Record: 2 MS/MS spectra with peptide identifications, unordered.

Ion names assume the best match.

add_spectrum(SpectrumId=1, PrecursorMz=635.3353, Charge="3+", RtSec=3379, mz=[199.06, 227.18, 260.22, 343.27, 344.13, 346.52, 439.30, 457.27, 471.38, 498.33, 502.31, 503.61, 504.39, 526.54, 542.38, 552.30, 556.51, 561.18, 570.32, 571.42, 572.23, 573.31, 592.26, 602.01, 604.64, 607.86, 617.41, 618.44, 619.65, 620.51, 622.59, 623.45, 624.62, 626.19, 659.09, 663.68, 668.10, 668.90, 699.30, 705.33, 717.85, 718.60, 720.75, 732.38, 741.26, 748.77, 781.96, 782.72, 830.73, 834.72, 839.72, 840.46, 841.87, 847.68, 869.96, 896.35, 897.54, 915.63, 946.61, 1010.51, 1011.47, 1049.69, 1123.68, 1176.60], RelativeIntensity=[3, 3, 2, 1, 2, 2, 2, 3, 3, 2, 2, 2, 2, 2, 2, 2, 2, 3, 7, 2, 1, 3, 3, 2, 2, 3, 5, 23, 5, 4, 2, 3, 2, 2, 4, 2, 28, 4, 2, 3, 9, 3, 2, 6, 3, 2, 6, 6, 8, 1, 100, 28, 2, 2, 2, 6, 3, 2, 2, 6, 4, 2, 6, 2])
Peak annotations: y5 502.31; y6 617.41; y7 732.38; y11^2 618.44; y12^2 668.10; y13^2 717.85; y14^2 781.96; y15^2 839.72; b2 227.18; b4 471.38; b5 570.32; b5 iso1 571.42
Ranked matches: {"IIDEVVN(deam)KFLDDLGNAK": "strong"}
Molecular formula: C85H138N20O29; Mass error: -5.1 ppm; Backbone bonds with an ion: 8 of 16; Source protein: BAG family molecular chaperone regulator 2 (BAG2, O95816); Neutral mass: 1902.984 Da

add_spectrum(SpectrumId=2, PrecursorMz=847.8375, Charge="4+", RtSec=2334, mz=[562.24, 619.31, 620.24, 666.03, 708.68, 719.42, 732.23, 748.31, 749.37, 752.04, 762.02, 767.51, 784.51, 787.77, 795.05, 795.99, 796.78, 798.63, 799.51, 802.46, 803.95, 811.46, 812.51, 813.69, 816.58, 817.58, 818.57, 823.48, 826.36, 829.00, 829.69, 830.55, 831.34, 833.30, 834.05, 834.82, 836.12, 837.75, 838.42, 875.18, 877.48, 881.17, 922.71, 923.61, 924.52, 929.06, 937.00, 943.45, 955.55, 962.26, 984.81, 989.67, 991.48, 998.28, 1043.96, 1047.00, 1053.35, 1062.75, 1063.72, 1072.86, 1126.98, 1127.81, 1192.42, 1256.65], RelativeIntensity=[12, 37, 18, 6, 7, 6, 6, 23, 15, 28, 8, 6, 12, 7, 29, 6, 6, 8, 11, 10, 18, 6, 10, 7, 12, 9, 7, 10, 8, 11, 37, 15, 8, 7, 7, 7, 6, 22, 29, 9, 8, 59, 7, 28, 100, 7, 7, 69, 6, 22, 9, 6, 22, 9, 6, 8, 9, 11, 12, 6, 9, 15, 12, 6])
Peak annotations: y5 562.24; y6 619.31; y7 748.31; y8 877.48; y14^2 812.51; b17^2 998.28; b18^2 1062.75; b19^2 1126.98; b22^3 881.17; b14-18^2 816.58; y6 iso1 620.24
Ranked matches: {"SHRDPFFGGM(ox)TRDEDDDEEEEEEGGSWGR selected as M+1": "strong"}
Molecular formula: C138H195N41O58S; Backbone bonds with an ion: 8 of 28; Source protein: HCLS1-associated protein X-1 (HAX1, O00165); Neutral mass: 3387.321 Da (M+1 peak)

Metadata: Species: Homo sapiens. The proteins underwent trypsin digestion. Acquired on LTQ Orbitrap Velos with CID. MS2 resolution: low (0.5 m/z tolerance).